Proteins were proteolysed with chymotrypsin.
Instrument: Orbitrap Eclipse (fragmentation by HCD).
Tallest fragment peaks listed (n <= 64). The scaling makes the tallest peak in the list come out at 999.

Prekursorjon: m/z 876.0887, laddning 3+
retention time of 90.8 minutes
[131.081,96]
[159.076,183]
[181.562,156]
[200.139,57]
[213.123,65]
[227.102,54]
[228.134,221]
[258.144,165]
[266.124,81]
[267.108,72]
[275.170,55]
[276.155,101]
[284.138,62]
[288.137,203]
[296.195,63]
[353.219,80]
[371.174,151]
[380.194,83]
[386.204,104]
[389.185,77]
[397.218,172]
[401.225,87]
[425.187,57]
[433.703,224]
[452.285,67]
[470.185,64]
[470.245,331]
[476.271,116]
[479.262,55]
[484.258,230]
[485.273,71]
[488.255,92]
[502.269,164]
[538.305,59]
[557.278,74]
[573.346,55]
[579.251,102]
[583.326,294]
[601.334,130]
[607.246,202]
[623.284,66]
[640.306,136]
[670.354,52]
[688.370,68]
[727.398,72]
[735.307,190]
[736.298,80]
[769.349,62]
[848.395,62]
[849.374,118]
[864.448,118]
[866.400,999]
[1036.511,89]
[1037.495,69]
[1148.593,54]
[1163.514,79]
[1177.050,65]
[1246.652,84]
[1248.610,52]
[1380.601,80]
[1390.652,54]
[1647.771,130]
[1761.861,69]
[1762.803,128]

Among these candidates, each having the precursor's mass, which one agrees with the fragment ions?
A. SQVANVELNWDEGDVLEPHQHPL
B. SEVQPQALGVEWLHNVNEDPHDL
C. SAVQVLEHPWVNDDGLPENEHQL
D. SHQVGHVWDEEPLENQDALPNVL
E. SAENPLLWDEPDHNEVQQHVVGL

SAVQVLEHPWVNDDGLPENEHQL (C).

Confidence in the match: high, 99%
Fragment matches: y3 +HQL at 397.218, y5 +NE at 640.306, y6 +E at 769.349, y7 +P at 866.400, y7++ at 433.703, y9 +GL at 1036.511, y12 +NDD at 1380.601, y15 +PWV at 1762.803, b2 +SA at 159.076, b3 +V at 258.144, b4 +Q at 386.204, b5 +V at 485.273, b7 +LE at 727.398, b8 +H at 864.448, b11 +PWV at 1246.652, b15 at 1647.771, y3-NH3 at 380.194, y5-NH3 at 623.284, y7-H2O at 848.395, y7-NH3 at 849.374, y7-NH3++ at 425.187, a2 at 131.081, VQ-CO internal at 200.139, PE internal at 227.102, VQ internal at 228.134, HQ internal at 266.124, EH internal at 267.108, PW internal at 284.138, PENE internal at 470.185, VLEH internal at 479.262, PENEH internal at 607.246, PENEHQ internal at 735.307